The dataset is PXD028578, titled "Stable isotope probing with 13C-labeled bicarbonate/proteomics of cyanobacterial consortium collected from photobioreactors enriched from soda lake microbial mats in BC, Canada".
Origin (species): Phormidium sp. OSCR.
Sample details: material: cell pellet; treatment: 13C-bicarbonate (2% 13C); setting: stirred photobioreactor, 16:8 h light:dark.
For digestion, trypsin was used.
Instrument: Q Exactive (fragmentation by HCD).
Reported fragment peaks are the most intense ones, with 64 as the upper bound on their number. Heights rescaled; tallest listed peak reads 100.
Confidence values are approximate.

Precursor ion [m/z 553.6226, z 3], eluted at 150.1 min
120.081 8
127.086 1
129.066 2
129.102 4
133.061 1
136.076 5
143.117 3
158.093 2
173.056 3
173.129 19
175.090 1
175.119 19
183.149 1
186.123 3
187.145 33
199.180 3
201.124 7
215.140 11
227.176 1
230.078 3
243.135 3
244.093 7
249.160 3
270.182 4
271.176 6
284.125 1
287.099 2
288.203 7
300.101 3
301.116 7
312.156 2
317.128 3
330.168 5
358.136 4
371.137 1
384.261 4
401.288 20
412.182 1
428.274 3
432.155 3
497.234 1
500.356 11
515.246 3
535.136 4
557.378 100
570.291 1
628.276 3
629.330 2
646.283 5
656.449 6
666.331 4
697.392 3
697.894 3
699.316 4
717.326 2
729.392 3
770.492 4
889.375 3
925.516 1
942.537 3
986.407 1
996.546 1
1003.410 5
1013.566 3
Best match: TLDQGMAGDNVGVLLR
Estimated confidence: very strong
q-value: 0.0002 | Observed mass: 1657.846 Da | Order taken from the database: T1-L2, Q4-G5, G8-D9
Interpreted peaks:
120.081 8 unassigned
127.086 1 unassigned
129.066 2 internal AG
129.102 4 unassigned
133.061 1 unassigned
136.076 5 unassigned
143.117 3 unassigned
158.093 2 y1-NH3+
173.056 3 internal GD
173.129 19 unassigned
175.090 1 unassigned
175.119 19 y1+
183.149 1 unassigned
186.123 3 unassigned
187.145 33 a2+
199.180 3 internal LL-CO
201.124 7 unassigned
215.140 11 b2+
227.176 1 internal LL
230.078 3 internal DN
243.135 3 unassigned
244.093 7 internal DQ
249.160 3 unassigned
270.182 4 internal GVL
271.176 6 y2-NH3+
284.125 1 unassigned
287.099 2 internal GDN
288.203 7 y2+
300.101 3 unassigned
301.116 7 internal DQG
312.156 2 b3-H2O+
317.128 3 internal QGM
330.168 5 b3+
358.136 4 internal AGDN
371.137 1 unassigned
384.261 4 y3-NH3+
401.288 20 y3+
412.182 1 unassigned
428.274 3 unassigned
432.155 3 internal DQGM
497.234 1 b5-H2O+
500.356 11 y4+
515.246 3 b5+
535.136 4 unassigned
557.378 100 y5+
570.291 1 unassigned
628.276 3 b6-H2O+
629.330 2 unassigned
646.283 5 b6+
656.449 6 y6+
666.331 4 unassigned
697.392 3 unassigned
697.894 3 unassigned
699.316 4 b7-H2O+
717.326 2 b7+
729.392 3 unassigned
770.492 4 y7+
889.375 3 b9+
925.516 1 y9-NH3+
942.537 3 y9+
986.407 1 unassigned
996.546 1 y10-NH3+
1003.410 5 b10+
1013.566 3 y10+